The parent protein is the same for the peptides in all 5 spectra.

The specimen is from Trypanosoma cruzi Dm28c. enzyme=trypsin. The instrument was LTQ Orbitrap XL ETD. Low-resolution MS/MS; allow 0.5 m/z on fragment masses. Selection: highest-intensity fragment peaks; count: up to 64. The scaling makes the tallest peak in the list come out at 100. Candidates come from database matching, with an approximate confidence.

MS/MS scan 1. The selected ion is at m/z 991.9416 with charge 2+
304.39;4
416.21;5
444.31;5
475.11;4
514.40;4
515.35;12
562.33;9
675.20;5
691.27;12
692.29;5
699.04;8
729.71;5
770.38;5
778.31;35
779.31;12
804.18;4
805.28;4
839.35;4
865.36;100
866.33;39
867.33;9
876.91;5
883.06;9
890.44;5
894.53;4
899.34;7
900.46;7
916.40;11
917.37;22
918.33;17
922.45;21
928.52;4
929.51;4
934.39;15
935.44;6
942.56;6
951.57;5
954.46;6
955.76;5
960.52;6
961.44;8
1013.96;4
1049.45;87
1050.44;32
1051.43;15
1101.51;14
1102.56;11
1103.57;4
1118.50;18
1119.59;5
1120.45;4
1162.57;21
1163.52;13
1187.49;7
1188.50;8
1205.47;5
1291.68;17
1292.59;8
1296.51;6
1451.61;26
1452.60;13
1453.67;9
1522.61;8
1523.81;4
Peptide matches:
1. AFAGNAC[+57.0215]EIALSSEEEER (99%)
Annotation: 416.21 (y3-17), 444.31 (b5-17), 515.35 (b6-17), 562.33 (y4), 675.20 (b7-17), 691.27 (y5), 692.29 (b7), 778.31 (y6), 779.31 (y6 13C), 804.18 (b8-17), 865.36 (y7), 866.33 (y7 13C), 883.06 (y16(2+)), 916.40 (b9-18), 917.37 (b9-17), 934.39 (b9), 935.44 (b9 13C), 961.44 (y8-17), 1049.45 (y9), 1050.44 (y9 13C), 1101.51 (b11-17), 1102.56 (b11-17 13C), 1118.50 (b11), 1119.59 (b11 13C), 1162.57 (y10), 1163.52 (y10 13C), 1187.49 (b12-18), 1188.50 (b12-17), 1205.47 (b12), 1291.68 (y11), 1292.59 (b13), 1451.61 (y12), 1452.60 (y12 13C), 1522.61 (y13)

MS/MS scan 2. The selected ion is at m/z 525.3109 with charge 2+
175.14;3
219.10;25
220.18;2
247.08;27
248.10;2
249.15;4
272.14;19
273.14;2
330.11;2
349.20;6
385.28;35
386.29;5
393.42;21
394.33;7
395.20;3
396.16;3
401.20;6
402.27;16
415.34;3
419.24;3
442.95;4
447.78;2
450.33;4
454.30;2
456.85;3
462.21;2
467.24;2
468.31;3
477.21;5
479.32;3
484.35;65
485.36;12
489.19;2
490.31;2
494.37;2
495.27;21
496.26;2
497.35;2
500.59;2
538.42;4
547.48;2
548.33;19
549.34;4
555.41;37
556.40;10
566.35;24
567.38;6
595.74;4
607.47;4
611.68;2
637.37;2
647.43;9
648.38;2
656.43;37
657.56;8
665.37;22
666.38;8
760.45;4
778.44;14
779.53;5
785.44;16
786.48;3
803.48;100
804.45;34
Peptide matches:
1. FVFTAVLPR (99%)
Annotation: 175.14 (y1), 219.10 (a2), 247.08 (b2), 272.14 (y2), 385.28 (y3), 386.29 (y3 13C), 393.42 (y7-18(2+)), 402.27 (y7(2+)), 477.21 (b4-18), 484.35 (y4), 485.36 (y4 13C), 495.27 (b4), 496.26 (b4 13C), 548.33 (b5-18), 549.34 (b5-18 13C), 555.41 (y5), 556.40 (y5 13C), 566.35 (b5), 567.38 (b5 13C), 637.37 (a6), 647.43 (b6-18), 648.38 (b6-18 13C), 656.43 (y6), 657.56 (y6 13C), 665.37 (b6), 666.38 (b6 13C), 760.45 (b7-18), 778.44 (b7), 779.53 (b7 13C), 785.44 (y7-18), 803.48 (y7), 804.45 (y7 13C)

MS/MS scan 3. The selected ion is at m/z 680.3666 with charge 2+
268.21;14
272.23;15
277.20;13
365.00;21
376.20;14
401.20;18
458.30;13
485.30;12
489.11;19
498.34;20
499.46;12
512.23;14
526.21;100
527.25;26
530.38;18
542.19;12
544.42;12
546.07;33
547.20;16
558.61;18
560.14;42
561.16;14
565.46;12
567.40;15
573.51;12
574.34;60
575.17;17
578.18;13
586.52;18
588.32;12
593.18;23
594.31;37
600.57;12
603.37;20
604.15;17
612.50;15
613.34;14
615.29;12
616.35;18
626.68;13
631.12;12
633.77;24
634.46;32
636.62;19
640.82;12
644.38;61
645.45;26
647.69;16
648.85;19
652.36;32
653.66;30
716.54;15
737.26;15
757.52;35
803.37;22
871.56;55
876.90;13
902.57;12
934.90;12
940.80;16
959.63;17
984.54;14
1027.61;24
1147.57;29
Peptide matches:
1. VIYLNLNEEPR (99%)
Annotation: 272.23 (y2), 376.20 (b3), 401.20 (y3), 530.38 (y4), 574.34 (y9(2+)), 603.37 (b5), 631.12 (y10(2+)), 644.38 (y5), 645.45 (y5 13C), 716.54 (b6), 757.52 (y6), 871.56 (y7), 959.63 (b8), 984.54 (y8), 1147.57 (y9)

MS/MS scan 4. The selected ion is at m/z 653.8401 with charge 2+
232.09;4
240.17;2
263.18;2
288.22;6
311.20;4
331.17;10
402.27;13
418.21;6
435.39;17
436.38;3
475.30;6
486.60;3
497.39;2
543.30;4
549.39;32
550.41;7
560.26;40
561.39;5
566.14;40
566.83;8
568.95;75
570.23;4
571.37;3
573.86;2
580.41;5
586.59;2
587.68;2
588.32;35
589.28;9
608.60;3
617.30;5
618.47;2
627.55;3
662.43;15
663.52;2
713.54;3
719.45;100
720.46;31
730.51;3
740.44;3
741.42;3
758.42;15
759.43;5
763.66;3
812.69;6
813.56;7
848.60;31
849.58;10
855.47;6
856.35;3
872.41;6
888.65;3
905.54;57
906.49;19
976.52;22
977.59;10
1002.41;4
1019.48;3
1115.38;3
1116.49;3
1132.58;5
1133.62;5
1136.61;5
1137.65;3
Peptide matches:
1. GIC[+57.0215]AWGLNFLR (99%)
Annotation: 288.22 (y2), 331.17 (b3), 402.27 (b4), 418.21 (y3-17), 435.39 (y3), 436.38 (y3 13C), 549.39 (y4), 550.41 (y4 13C), 568.95 (y9(2+)), 570.23 (b5-18), 588.32 (b5), 589.28 (b5 13C), 617.30 (a6), 662.43 (y5), 663.52 (y5 13C), 719.45 (y6), 720.46 (y6 13C), 740.44 (b7-18), 758.42 (b7), 759.43 (b7 13C), 855.47 (b8-17), 856.35 (b8-17 13C), 872.41 (b8), 905.54 (y7), 906.49 (y7 13C), 976.52 (y8), 977.59 (y8 13C), 1002.41 (b9-17), 1019.48 (b9), 1132.58 (b10), 1136.61 (y9), 1137.65 (y9 13C)

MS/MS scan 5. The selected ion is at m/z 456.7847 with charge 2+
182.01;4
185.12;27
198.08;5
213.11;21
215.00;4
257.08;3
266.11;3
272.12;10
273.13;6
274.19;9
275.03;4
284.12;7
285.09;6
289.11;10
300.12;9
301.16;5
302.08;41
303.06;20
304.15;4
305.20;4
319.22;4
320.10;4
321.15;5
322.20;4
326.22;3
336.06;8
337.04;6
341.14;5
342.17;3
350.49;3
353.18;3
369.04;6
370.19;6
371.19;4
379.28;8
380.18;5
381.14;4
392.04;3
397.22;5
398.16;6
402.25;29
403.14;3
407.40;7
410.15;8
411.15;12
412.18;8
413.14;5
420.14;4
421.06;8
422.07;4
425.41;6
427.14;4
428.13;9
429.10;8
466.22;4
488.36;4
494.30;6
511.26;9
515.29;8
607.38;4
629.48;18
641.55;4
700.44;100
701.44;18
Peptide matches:
1. VIANLLNR (99%)
Annotation: 185.12 (a2), 213.11 (b2), 266.11 (b3-18), 272.12 (y2-17), 284.12 (b3), 289.11 (y2), 398.16 (b4), 402.25 (y3), 403.14 (y3 13C), 494.30 (b5-17), 511.26 (b5), 515.29 (y4), 607.38 (b6-17), 629.48 (y5), 700.44 (y6), 701.44 (y6 13C)

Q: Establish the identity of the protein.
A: Amidinotransferase (TCDM_02841, V5B5E2).

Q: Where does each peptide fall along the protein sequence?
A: VIYLNLNEEPR (60-70), FVFTAVLPR (200-208), GICAWGLNFLR (234-244), AFAGNACEIALSSEEEER (275-292), VIANLLNR (370-377).

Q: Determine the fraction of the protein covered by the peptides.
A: 15%, that is 57 of 377 residues.